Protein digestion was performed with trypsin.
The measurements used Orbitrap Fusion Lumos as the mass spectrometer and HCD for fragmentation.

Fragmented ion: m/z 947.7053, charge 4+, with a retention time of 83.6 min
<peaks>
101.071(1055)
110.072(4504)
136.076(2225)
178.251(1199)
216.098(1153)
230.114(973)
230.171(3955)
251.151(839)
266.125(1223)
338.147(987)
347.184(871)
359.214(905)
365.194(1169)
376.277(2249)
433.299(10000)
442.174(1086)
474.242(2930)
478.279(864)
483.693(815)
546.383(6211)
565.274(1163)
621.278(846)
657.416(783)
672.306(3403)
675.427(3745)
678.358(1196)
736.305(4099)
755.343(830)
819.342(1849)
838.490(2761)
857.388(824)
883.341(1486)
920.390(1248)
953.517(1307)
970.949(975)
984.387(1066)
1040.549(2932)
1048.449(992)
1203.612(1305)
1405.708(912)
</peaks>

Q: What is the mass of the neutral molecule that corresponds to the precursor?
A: 3786.792 Da. Working: subtract the proton mass 1.00728 from the m/z, then multiply by 4.

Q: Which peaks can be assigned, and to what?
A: 376.277 = y1, 433.299 = y2, 546.383 = y3, 675.427 = y4, 838.490 = y5, 953.517 = y6, 1040.549 = y7, 1203.612 = y8, 1405.708 = y10, 359.214 = b1, 474.242 = b2, 621.278 = b3, 736.305 = b4, 883.341 = b5, 984.387 = b6, 657.416 = y4-H2O, 672.306 = b4-CH4SO, 819.342 = b5-CH4SO, 920.390 = b6-CH4SO, 1048.449 = b7-CH4SO, 216.098 = internal QS, 230.114 = internal TQ, 251.151 = internal HL, 266.125 = internal HQ, 338.147 = internal AEH, 365.194 = internal HLN, 478.279 = internal HLNI, 101.071 = imm. Q, 110.072 = imm. H, 136.076 = imm. Y, 230.171 = whole tag

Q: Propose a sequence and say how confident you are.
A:
  (+229.16)-EDM(+15.99)DM(+15.99)TQSQIAEHLNIHQTTYSDYEIGK(+229.16), 99%

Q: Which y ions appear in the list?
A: y1, y2, y3, y4, y5, y6, y7, y8 and y10.

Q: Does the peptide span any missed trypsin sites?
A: Zero missed sites.